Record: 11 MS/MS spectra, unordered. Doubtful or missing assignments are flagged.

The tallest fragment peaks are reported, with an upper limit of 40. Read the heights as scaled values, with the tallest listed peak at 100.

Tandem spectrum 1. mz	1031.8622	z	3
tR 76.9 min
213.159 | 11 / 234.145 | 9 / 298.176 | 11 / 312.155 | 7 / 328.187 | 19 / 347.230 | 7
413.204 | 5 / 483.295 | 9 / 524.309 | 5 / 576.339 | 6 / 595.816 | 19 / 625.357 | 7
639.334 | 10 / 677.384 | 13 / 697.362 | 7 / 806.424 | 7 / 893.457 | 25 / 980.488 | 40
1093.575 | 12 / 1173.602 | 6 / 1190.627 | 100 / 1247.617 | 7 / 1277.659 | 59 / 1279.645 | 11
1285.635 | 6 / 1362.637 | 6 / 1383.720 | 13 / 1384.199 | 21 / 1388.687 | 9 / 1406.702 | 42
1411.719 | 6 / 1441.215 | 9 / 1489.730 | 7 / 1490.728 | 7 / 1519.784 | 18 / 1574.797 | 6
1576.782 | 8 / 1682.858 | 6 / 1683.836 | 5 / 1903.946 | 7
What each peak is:
ion	m/z
y2	234.15
y3	347.23
y5	576.34
y6	677.38
y7	806.42
y8	893.46
y9	980.49
y10	1093.58
y11	1190.63
y11(2+)	595.82
y12	1277.66
y12(2+)	639.33
y13	1406.70
y14	1519.78
y15	1682.86
y24(2+)	1285.64
y27(2+)	1441.22
b2	213.16
b3	328.19
b5	524.31
b6	625.36
b14	1411.72
b15	1574.80
b18	1903.95
y11-NH3	1173.60
y13-H2O	1388.69
b14-H2O(2+)	697.36
internal PVT	298.18
internal DPV	312.16
internal DPVT	413.20
internal PVTGK	483.30
Plausible peptides:
- VIDPVTGKPC(+71.04)AGTTYLESPLSSETTQLSK (prob. 65%)
Measured neutral mass: 3092.565 Da

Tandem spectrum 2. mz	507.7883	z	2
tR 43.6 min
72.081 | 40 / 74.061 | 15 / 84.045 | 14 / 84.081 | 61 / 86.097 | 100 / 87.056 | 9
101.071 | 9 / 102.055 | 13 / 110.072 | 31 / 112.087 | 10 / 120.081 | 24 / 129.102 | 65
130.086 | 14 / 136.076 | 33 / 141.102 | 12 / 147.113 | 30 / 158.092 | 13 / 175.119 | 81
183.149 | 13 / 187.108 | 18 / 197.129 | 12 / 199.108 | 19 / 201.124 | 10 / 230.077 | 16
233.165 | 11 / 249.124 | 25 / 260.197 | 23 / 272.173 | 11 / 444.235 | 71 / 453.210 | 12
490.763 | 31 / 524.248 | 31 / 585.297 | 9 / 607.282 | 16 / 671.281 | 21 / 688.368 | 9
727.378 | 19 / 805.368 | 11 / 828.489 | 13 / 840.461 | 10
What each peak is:
ion	m/z
y1	175.12
y6	688.37
b4	585.30
b6	727.38
b7	840.46
y1-NH3	158.09
immonium E-H2O	84.05
immonium L/I	86.10
immonium E	102.06
immonium R-NH3	112.09
Plausible peptides:
- (+57.02)-RLEEAALR (prob. 20%)
- RLE(+57.02)EAALR (prob. 10%)
- RLEE(+57.02)AALR (prob. 5%)
The peaks do not settle the modification site.
Measured neutral mass: 1013.562 Da

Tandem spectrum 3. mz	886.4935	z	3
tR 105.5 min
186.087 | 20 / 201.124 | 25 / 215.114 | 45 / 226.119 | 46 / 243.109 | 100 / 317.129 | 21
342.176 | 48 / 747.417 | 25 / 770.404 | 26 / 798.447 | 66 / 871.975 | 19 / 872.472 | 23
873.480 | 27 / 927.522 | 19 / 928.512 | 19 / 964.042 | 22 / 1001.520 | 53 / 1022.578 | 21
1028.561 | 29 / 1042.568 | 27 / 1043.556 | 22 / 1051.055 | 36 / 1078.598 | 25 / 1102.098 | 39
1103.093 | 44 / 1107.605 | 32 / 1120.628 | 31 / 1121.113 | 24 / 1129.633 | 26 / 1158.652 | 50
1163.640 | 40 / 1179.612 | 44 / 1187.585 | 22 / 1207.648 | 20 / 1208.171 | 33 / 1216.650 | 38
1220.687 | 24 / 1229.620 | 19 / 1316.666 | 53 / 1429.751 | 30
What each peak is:
ion	m/z
y8	927.52
y10	1179.61
y11	1316.67
y12	1429.75
y15(2+)	871.98
y16(2+)	928.51
y17(2+)	964.04
y18(2+)	1028.56
y19(2+)	1102.10
y20(2+)	1158.65
y21(2+)	1208.17
b2	243.11
b3	342.18
a2	215.11
internal IS	201.12
y15(2+) 13C	872.47
Plausible peptides:
- (+57.02)-NAVLFEAISLIIHHDSEPNLLVR (prob. 55%)
Measured neutral mass: 2656.459 Da

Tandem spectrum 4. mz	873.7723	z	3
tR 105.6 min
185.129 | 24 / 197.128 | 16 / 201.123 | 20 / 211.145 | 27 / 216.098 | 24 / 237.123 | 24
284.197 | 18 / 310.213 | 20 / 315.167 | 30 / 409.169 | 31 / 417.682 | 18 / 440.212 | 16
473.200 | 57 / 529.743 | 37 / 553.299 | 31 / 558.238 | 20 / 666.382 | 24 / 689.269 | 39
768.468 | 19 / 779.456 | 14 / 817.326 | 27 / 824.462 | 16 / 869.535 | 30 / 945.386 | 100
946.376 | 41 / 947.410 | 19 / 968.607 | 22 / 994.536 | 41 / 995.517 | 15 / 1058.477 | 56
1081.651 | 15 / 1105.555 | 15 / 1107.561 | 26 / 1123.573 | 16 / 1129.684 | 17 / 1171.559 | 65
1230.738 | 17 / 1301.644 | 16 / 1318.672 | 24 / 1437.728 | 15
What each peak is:
ion	m/z
y2	237.12
b5	558.24
b6	689.27
b7	817.33
b7(2+)	409.17
b8	945.39
b8(2+)	473.20
b9	1058.48
b9(2+)	529.74
b10	1171.56
b10-CH4SO	1107.56
internal LP	211.15
internal NT	216.10
internal PIV	310.21
Plausible peptides:
- HM(+15.99)VSSMQQILPIVWNTLTESAAF (prob. 75%)
- HMVSSM(+15.99)QQILPIVWNTLTESAAF (prob. 10%)
The peaks do not settle the modification site.
Measured neutral mass: 2618.295 Da

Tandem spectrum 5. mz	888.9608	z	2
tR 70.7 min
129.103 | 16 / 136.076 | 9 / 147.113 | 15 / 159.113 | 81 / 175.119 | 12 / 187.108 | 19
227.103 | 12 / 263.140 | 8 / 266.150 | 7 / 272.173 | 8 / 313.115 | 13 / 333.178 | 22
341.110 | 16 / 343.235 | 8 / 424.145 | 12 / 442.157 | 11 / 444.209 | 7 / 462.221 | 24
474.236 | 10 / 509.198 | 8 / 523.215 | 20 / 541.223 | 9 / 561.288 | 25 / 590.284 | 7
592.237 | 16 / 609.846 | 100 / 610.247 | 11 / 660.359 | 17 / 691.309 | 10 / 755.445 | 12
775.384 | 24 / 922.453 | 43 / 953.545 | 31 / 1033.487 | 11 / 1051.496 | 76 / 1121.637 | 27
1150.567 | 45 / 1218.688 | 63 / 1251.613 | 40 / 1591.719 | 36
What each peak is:
ion	m/z
y1	175.12
y6	755.45
y8	953.55
y10	1121.64
y11	1218.69
y11(2+)	609.85
b6-H2O	541.22
internal PPA	266.15
Plausible peptides:
- SSTGPEPPAPTPLLAE(+57.02)R (prob. 35%)
Measured neutral mass: 1775.907 Da

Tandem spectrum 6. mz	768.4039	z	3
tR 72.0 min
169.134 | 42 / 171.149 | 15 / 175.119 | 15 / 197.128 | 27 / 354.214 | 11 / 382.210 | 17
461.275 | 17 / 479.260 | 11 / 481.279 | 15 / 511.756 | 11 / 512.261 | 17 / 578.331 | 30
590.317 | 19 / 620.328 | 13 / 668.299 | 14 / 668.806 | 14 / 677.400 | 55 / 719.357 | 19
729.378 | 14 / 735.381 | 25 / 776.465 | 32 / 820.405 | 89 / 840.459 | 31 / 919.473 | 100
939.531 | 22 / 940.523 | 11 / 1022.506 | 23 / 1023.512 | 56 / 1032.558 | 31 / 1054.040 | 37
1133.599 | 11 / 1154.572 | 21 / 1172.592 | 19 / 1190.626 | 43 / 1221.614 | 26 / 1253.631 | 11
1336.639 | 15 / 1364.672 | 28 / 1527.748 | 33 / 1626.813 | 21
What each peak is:
ion	m/z
y4	461.28
y5	590.32
y6	719.36
y7	820.41
y8	919.47
y9	1032.56
y10	1133.60
y11	1190.63
y12	1364.67
y13	1527.75
y14	1626.81
y19(2+)	1054.04
y20(3+)	735.38
b2	197.13
b6	578.33
b7	677.40
b8	776.47
b9	939.53
b12-H2O	1253.63
a2	169.13
internal PNGL	382.21
internal PPNGL	479.26
internal PNGLV	481.28
Plausible peptides:
- VPPNGLVVYC(+71.04)GTIVTEEGKEK (prob. 90%)
Bond coverage: 14 of 20
Measured neutral mass: 2302.190 Da

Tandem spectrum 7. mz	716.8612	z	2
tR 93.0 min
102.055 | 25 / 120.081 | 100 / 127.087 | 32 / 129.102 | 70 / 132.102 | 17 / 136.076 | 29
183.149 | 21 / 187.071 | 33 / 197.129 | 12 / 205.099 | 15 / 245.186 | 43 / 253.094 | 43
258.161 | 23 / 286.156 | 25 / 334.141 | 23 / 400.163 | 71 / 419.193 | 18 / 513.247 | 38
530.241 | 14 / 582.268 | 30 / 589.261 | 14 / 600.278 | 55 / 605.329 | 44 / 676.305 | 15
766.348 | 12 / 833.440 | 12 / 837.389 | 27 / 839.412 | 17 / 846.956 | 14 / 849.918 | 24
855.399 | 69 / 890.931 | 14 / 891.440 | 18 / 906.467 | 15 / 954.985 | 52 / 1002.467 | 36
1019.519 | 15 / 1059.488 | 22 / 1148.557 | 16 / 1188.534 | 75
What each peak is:
ion	m/z
y1	132.10
y2	245.19
y8	833.44
b2	253.09
b3	400.16
b4	513.25
b5	600.28
b8	855.40
b9	1002.47
b10	1059.49
b11	1188.53
b5-H2O	582.27
b7-H2O	766.35
b8-H2O	837.39
internal GE	187.07
internal FG	205.10
internal FGE	334.14
internal PSAFGE	589.26
immonium E	102.06
immonium F	120.08
Plausible peptides:
- DHFISPSAFGEIL (prob. 99%)
Bond coverage: 9 of 12
Measured neutral mass: 1431.708 Da
Specificity: one end was not made by the enzyme

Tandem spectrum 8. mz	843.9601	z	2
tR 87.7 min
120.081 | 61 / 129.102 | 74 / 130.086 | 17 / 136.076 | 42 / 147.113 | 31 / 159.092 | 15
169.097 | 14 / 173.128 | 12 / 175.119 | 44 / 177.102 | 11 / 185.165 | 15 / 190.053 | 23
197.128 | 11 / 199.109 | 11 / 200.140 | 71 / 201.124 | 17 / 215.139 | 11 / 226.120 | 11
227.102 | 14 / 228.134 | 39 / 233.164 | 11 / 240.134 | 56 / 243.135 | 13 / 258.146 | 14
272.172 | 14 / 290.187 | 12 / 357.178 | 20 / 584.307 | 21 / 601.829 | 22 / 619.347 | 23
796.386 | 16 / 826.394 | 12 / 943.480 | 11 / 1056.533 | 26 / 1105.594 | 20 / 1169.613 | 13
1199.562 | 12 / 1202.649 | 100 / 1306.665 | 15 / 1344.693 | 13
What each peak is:
ion	m/z
y1	147.11
y5	619.35
y9	1105.59
y10	1202.65
y10(2+)	601.83
b2	228.13
b3	357.18
y1-H2O	129.10
y1-NH3	130.09
a2	200.14
internal IE-CO	215.14
internal EK-H2O	240.13
internal IE	243.14
internal EK	258.15
internal PPFEL	584.31
immonium F	120.08
Plausible peptides:
- (+57.02)-GIEKPPFELPDFIK (prob. 35%)
Measured neutral mass: 1685.906 Da

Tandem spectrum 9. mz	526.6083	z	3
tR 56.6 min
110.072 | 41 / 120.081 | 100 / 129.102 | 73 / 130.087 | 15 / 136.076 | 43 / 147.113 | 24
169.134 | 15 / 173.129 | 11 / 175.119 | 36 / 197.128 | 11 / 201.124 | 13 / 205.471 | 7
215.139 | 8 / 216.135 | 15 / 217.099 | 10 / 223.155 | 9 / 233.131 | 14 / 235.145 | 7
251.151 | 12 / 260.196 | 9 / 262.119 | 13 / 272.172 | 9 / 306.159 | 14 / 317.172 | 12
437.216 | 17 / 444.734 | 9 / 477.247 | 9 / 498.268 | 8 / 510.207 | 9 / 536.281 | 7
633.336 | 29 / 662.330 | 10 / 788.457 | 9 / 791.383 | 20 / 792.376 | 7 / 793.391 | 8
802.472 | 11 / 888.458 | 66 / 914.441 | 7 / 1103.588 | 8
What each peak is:
ion	m/z
y1	175.12
y3	437.22
y4	536.28
y5	633.34
y5(2+)	317.17
y8	888.46
y8(2+)	444.73
y10	1103.59
b2	262.12
immonium F	120.08
Plausible peptides:
- FNNVSKPSAPVFDR (prob. 99%)
Bond coverage: 7 of 13
Measured neutral mass: 1576.803 Da
Specificity: one end was not made by the enzyme

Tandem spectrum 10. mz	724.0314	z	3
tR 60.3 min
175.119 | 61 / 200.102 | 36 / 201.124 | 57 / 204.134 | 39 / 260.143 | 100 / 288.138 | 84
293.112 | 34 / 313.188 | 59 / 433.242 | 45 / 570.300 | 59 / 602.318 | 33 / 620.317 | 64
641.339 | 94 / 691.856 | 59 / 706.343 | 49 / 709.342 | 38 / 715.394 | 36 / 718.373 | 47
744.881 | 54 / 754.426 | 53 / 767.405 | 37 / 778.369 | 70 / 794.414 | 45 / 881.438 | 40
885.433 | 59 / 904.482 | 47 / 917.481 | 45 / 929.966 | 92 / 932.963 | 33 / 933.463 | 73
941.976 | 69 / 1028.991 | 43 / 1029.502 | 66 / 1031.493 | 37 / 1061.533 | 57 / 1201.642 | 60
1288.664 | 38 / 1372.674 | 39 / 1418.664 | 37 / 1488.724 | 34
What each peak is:
ion	m/z
y2	204.13
y4	433.24
y5	570.30
y6	641.34
y7	754.43
y8	917.48
y10	1061.53
y13	1418.66
y14(2+)	778.37
y16(2+)	885.43
y17(2+)	941.98
y18(2+)	1028.99
b2	288.14
y17-H2O(2+)	932.96
y17-NH3(2+)	933.46
a2	260.14
y18(2+) 13C	1029.50
Plausible peptides:
- LC(+71.04)LTLHNNEGSYLAHTQGK (prob. 90%)
Bond coverage: 12 of 18
Measured neutral mass: 2169.072 Da

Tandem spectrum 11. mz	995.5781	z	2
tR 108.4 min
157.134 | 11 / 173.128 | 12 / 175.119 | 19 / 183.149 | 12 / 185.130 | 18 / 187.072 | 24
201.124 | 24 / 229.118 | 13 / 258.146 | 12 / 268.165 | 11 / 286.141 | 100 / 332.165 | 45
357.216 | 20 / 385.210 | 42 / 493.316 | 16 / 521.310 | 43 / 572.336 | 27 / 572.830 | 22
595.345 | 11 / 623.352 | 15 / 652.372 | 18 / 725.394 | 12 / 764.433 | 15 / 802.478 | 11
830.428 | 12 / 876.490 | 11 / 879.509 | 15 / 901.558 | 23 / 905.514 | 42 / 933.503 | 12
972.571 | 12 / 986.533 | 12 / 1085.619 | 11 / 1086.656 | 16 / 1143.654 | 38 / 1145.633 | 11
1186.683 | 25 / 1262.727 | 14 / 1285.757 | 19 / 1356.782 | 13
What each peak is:
ion	m/z
y11	1085.62
b2	187.07
b3	286.14
b4	385.21
b6	595.35
b7	652.37
b10	905.51
b13	1186.68
b14	1285.76
b15	1356.78
y2-H2O	185.13
a3	258.15
a4	357.22
internal PLG	268.17
internal PLGPGV	521.31
Plausible peptides:
- GEVVPLGPGVPALVANGFLAL (prob. 90%)
Bond coverage: 9 of 20
Measured neutral mass: 1989.142 Da
Specificity: one end was not made by the enzyme

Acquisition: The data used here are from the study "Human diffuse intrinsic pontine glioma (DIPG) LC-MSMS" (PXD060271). This one is from Homo sapiens. Recorded for this sample: material: cells; extract: anti-Flag immunoprecipitation. The protease used was trypsin. Instrument: Q Exactive HF; fragmentation: HCD.